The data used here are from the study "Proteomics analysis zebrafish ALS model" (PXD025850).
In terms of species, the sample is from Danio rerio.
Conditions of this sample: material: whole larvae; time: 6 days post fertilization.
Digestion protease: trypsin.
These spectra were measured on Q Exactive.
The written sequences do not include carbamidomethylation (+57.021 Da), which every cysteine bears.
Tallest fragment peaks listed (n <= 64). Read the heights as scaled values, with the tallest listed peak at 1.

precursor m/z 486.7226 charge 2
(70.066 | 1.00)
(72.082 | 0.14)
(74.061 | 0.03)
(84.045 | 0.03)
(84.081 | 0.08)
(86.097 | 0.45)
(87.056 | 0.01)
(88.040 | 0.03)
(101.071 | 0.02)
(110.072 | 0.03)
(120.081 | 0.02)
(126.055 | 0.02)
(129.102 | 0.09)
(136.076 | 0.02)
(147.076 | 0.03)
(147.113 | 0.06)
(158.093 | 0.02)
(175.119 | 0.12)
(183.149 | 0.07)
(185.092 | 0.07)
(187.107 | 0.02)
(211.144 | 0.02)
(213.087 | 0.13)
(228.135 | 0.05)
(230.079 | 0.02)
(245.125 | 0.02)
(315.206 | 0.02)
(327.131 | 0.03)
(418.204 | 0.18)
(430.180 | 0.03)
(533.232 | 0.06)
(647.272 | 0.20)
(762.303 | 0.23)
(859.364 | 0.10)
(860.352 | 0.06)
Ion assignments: 175.119 y1, 418.204 y4, 533.232 y5, 647.272 y6, 762.303 y7, 430.180 y8^2, 211.144 b2, 158.093 y1-NH3, 183.149 a2, 185.092 int. PD-CO, 213.087 int. PD, 230.079 int. DN, 327.131 int. PDN, 70.066 imm P, 84.045 imm E-H2O, 86.097 imm L/I, 87.056 imm N, 88.040 imm D
Ranked matches: {"LPDNDGGER": "99%"}
PTMs: none | Calculated monoisotopic mass: 971.4308 Da | Matched intensity: 77% | Taxon: Danio rerio | Order not fixed by the main ion series: G6-E8